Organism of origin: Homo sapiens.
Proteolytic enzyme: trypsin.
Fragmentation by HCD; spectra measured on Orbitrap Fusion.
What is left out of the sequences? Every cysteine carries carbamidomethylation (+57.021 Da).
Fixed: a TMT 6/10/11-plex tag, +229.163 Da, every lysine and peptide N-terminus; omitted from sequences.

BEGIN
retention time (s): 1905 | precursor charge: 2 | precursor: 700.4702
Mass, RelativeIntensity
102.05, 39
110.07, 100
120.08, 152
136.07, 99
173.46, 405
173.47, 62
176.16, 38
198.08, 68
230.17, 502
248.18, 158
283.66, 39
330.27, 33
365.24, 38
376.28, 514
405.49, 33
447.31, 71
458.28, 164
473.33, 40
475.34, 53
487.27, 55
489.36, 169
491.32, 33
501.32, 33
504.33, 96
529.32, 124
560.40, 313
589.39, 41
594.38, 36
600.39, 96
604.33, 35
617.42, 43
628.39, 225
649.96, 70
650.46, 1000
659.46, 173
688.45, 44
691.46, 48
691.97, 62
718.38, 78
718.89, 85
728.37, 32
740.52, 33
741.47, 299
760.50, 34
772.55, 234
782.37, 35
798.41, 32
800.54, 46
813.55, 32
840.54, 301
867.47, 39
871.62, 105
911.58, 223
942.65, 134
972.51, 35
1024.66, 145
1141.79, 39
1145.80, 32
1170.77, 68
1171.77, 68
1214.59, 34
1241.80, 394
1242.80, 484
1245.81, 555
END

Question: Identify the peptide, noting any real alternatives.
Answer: LERLVALK [0.90]

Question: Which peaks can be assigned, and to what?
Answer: 376.28 [y1], 489.36 [y2], 560.40 [y3], 659.46 [y4], 772.55 [y5], 628.39 [b3], 741.47 [b4], 840.54 [b5], 911.58 [b6], 1024.66 [b7], 504.33 [b7-17^2+], 600.39 [a3], 691.46 [prec-18^2+], 691.97 [prec-17^2+], 102.05 [immonium E], 230.17 [tag ion]

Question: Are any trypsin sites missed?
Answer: The peptide has 1, after R3.

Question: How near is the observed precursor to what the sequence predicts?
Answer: Using the theoretical m/z of 700.4737, one obtains an error of -5.0 ppm.